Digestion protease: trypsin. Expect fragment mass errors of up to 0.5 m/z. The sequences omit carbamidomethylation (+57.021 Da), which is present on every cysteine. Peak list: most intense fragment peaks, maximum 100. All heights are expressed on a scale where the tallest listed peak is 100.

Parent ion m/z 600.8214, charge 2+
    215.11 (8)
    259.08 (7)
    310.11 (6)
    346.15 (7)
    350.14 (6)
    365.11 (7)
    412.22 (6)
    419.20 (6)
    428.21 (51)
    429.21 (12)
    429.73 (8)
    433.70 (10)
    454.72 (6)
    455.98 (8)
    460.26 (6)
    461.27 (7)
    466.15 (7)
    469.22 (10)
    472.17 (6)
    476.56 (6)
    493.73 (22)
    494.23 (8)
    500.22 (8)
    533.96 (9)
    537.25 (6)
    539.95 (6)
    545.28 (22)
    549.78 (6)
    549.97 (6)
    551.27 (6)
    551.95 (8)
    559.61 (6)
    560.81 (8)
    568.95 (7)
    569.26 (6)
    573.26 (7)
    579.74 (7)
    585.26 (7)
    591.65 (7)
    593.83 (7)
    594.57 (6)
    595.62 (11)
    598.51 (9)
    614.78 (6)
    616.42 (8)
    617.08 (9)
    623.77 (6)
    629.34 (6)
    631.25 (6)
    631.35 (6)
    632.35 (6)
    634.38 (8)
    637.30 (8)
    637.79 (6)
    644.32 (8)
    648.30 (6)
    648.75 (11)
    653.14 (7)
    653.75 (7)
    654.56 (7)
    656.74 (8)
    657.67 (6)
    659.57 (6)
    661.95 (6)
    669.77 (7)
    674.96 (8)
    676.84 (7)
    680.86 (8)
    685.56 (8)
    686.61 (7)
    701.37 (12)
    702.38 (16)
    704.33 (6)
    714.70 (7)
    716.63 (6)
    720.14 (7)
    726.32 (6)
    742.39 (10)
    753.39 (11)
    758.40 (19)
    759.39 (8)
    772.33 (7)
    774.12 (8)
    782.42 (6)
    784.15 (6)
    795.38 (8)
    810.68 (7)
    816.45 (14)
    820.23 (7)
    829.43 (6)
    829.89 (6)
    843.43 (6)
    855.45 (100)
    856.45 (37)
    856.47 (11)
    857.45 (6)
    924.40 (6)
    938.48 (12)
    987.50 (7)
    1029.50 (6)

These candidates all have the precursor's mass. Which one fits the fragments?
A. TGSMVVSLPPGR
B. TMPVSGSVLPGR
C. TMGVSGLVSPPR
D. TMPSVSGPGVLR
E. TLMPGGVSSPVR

Answer: E
Totals of matched b and y ions: 3 for A, 6 for B, 3 for C, 4 for D and 12 for E.

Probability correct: 99%
Peak annotations:
- 215.11: b2
- 346.15: b3
- 428.21: y9 2+
- 493.73: y10 2+
- 500.22: b5
- 545.28: y5
- 644.32: y6
- 701.37: y7
- 758.40: y8
- 759.39: y8 iso1
- 855.45: y9
- 856.45: y9 iso1